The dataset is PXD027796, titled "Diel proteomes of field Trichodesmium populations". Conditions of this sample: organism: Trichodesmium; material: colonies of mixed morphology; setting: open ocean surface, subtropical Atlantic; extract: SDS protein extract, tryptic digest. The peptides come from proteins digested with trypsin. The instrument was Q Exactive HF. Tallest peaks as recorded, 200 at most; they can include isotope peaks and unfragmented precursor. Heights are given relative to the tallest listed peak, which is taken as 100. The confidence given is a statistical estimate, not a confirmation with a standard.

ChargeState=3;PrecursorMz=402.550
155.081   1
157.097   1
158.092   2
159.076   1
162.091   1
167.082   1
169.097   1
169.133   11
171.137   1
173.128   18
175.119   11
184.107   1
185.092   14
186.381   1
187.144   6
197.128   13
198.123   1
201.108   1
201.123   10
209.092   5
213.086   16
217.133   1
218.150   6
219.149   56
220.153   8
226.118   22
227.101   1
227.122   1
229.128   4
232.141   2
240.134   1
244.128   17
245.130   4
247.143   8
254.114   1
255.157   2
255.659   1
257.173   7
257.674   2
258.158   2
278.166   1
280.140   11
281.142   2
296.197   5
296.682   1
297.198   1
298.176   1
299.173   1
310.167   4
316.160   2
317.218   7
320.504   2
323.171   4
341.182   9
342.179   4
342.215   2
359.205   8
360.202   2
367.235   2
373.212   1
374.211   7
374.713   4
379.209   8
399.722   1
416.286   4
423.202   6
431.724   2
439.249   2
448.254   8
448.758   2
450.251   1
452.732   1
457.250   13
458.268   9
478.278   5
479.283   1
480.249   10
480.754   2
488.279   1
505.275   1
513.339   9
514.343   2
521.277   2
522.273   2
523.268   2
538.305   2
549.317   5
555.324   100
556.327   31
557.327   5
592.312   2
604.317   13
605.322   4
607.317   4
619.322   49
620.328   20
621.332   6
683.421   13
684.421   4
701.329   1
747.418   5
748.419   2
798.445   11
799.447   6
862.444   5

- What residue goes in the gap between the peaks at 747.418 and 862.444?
  A residue mass of 115.027, that of aspartate (D), matches the observed gap of 115.026.

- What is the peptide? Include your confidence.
  VFPDKPVTM(+15.99)R
Reliability: near certain
Also possible: none found

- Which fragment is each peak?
  555.324 is y_5-CH4SO | 219.149 is a_2 | 619.322 is y_5 | 556.327 is y_5-CH4SO 13C | 620.328 is y_5 13C | 683.421 is y_6-CH4SO | 175.119 is y_1 | 798.445 is y_7-CH4SO | 480.249 is y_8 2+ | 341.182 is internal PDK | 359.205 is y_3-CH4SO | 220.153 is a_2 13C | 247.143 is b_2 | 448.254 is y_8-CH4SO 2+ | 374.211 is y_6 2+ | 423.202 is y_3 | 799.447 is y_7-CH4SO 13C | 621.332 is y_5 13C2 | 557.327 is y_5-CH4SO 13C2 | 747.418 is y_6 | 862.444 is y_7 | 310.167 is y_5 2+ | 374.713 is y_6 2+ 13C | 684.421 is y_6-CH4SO 13C | 522.273 is y_4 | 480.754 is y_8 2+ 13C | 320.504 is y_8 3+ | 342.215 is y_6-CH4SO 2+ | 748.419 is y_6 13C | 431.724 is y_7 2+ | 448.758 is y_8-CH4SO 2+ 13C | 158.092 is y_1-NH3 | 278.166 is y_5-CH4SO 2+ | 298.176 is internal PVT